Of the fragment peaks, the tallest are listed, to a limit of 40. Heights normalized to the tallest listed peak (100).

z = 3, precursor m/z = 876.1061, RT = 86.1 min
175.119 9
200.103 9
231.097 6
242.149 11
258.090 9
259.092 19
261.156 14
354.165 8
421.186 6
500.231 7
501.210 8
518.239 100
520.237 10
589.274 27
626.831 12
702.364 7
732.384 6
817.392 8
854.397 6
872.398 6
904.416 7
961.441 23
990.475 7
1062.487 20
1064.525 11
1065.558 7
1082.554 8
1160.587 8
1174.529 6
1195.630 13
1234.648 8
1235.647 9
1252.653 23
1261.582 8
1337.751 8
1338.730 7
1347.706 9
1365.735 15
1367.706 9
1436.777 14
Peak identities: 261.16 (y2+ +NK) | 421.19 (y3+ +C(+57.02)) | 518.24 (y4+ +P) | 589.27 (y5+ +A) | 702.36 (y6+ +I) | 817.39 (y7+ +D) | 904.42 (y8+ +S) | 961.44 (y9+ +G) | 1062.49 (y10+ +T) | 1261.58 (y12+ +AQ) | 259.09 (b2+ +EE) | 500.23 (b4+ +LQ) | 872.40 (b7+ +SER) | 1082.55 (b9+ +PI) | 1195.63 (b10+ +I) | 1252.65 (b11+ +G) | 626.83 (b11++) | 1365.74 (b12+ +I) | 1436.78 (b13+ +A) | 501.21 (y4-NH3+) | 354.17 (b3-H2O+) | 854.40 (b7-H2O+) | 1064.53 (b9-H2O+) | 1234.65 (b11-H2O+) | 231.10 (a2+) | 200.10 (int. AQ) | 242.15 (int. LQ) | 258.09 (int. PC(+57.02)) | 1235.65 (b11-H2O+ 13C)
Peptide call: EELQSERPIIGIAQTGSDIAPC(+57.02)NK
Estimated probability: 99%
Runners-up: none
Modifications: carbamidomethylation on C22 | Mass error: -3.9 ppm | Cleavages seen: 17 of 23 | Protein: Dihydroxy-acid dehydratase, putative (SPO2410, Q5LQS8) | Location: 40-63 | Measured neutral mass: 2625.296 Da | Order not shown by the fragments: L3-Q4, S5-R7, P8-I9, N23-K24

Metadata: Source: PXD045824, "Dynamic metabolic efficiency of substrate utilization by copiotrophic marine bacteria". The study's record names Alteromonas macleodii and Ruegeria pomeroyi DSS-3. Proteolytic enzyme: trypsin. Acquired on Orbitrap Fusion.